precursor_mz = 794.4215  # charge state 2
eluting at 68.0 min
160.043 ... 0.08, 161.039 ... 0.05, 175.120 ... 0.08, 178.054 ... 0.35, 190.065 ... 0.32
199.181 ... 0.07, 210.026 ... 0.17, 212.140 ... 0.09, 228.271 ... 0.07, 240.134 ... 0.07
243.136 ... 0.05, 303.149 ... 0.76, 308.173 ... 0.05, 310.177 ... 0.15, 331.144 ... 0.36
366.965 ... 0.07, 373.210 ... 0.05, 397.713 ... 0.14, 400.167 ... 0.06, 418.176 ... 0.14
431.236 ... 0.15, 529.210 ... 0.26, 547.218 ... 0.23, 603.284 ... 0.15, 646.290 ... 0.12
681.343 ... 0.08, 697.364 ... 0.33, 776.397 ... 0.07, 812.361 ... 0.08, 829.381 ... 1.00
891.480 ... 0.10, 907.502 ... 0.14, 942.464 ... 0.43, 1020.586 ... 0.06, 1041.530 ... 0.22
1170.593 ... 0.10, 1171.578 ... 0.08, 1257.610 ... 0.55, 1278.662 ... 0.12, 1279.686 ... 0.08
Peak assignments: y2 = 310.177, y5 = 681.343, y7 = 891.480, b6 = 697.364, b7^2 = 397.713, b8 = 907.502, b9 = 1020.586, b11 = 1278.662
Match: [+57.0215]-RLPASDPILEEYK
Assignment confidence: unlikely
Not ruled out: RLPASD[+57.0215]PILEEYK (unlikely)
Localization is not certain.
Observed mass: 1586.828 Da

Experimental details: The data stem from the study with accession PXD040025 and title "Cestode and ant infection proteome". organism=Temnothorax nylanderi. Haemolymph in ammonium bicarbonate, reduced (DTT), alkylated (iodoacetamide), LysC/trypsin digested, C18 StageTip; nanoLC 50 cm C18, 90 min gradient, Orbitrap Exploris 480 Top20 DDA with HCD. Digested with trypsin. The peptide ions were fragmented by HCD.